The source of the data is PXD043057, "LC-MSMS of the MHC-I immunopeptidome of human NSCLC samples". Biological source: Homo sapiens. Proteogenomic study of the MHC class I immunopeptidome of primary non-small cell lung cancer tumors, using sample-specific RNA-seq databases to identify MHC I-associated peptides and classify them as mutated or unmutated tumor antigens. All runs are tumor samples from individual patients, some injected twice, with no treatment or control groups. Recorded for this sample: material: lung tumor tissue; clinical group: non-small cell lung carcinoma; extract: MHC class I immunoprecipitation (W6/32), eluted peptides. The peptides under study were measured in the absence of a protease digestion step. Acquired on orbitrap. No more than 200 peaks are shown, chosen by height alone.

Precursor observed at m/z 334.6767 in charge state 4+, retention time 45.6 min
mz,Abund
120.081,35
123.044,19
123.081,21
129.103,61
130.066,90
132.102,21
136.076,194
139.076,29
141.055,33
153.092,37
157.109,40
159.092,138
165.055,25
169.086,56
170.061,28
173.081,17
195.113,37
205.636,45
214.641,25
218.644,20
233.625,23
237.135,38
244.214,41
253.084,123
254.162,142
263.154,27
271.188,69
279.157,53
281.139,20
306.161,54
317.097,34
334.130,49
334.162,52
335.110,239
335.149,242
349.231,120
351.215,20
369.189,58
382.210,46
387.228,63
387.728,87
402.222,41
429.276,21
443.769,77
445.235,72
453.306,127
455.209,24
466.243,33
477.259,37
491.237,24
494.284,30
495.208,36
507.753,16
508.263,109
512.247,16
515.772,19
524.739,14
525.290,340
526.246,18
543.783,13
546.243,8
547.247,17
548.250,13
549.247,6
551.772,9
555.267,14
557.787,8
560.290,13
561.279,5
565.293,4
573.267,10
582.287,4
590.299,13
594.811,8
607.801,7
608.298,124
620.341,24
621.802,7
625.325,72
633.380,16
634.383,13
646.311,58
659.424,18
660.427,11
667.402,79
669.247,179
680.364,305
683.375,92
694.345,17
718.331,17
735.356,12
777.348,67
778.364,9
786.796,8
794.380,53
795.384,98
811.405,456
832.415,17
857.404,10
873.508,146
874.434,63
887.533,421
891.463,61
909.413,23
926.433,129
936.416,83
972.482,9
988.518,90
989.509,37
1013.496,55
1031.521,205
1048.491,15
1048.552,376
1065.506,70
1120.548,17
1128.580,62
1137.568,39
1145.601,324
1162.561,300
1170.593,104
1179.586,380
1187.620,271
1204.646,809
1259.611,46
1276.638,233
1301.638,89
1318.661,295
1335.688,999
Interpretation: RPRDWYRRM [near certain, 99%]
Modifications: none
Chemical formula: C58H90N22O13S
Theoretical neutral mass: 1334.6778 Da
Mass error: -0.1 ppm
Backbone bonds with an ion: 7 of 8
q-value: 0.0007
Protein: Vinexin (SORBS3, O60504)
Residues: 142-150
Organism: Homo sapiens
Order taken from the database: R8-M9
Fragment ions: 306.161: y2, 625.325: y4, 811.405: y5, 926.433: y6, 1179.586: y8, 590.299: y8^2+, 254.162: b2, 205.636: b3^2+, 525.290: b4, 874.434: b6, 515.772: b7^2+, 445.235: y3-NH3, 608.298: y4-NH3, 794.380: y5-NH3, 909.413: y6-NH3, 455.209: y6-NH3^2+, 1065.506: y7-NH3, 1162.561: y8-NH3, 237.135: b2-NH3, 508.263: b4-NH3, 694.345: b5-NH3, 857.404: b6-NH3, 1335.688: p, 369.189: PRD internal, 555.267: PRDW internal, 718.331: PRDWY internal, 136.076: Imm-Y, 159.092: Imm-W